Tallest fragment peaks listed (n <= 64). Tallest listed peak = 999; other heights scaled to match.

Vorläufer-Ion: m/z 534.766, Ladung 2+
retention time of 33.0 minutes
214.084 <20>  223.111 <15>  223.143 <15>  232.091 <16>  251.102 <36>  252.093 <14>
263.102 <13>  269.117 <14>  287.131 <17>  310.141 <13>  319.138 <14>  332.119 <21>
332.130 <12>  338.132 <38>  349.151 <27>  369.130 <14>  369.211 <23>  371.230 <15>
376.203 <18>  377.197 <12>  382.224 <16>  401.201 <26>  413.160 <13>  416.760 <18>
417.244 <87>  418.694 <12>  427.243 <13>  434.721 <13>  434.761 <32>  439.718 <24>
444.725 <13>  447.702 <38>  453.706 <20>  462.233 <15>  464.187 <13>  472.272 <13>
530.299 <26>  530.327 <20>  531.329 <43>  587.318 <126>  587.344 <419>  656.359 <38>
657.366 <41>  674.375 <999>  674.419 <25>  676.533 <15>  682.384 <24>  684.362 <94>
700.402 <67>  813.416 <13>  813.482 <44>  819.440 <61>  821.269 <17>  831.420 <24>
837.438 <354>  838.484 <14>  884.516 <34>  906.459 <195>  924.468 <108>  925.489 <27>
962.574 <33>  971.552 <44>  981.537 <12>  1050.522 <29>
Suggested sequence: GSSYSGLLER (0.99)
Molecular formula: C45H73N13O17
Monoisotopic mass: 1067.5247 Da
From protein: NAD kinase 2, mitochondrial (NADK2, A0A3Q1LR42)
Protein positions: 196-205
Species: Bos taurus
Marked peaks: 214.084 b3-H2O; 232.091 b3; 251.102 internal SY; 287.131 y2-NH3; 338.132 internal SSY; 417.244 y3; 530.327 y4; 587.344 y5; 656.359 y6-H2O; 674.375 y6; 837.438 y7; 906.459 y8-H2O; 924.468 y8

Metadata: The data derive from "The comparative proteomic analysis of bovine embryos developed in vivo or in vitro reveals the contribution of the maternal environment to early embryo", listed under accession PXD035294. Species sampled: Bos taurus. Proteins were digested with trypsin. The instrument in this experiment was timsTOF.